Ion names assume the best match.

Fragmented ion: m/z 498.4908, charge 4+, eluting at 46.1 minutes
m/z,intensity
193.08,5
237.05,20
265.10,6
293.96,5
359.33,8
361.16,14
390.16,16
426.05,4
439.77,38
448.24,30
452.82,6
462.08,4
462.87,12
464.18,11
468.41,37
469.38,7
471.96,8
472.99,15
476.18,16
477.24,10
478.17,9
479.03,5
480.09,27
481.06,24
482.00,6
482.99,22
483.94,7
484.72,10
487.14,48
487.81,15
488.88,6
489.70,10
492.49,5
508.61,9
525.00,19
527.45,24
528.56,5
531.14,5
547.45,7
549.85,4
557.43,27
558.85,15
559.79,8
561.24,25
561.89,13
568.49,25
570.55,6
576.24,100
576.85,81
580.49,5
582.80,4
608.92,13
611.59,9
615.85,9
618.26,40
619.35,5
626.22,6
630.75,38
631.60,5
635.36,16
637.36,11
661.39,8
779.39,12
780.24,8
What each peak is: no assignments
Peptide candidates: no confident match
Precursor neutral mass: 1989.934 Da

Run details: The protease used was trypsin. Fragment ions were generated by CID. Fragment tolerance: 0.5 m/z.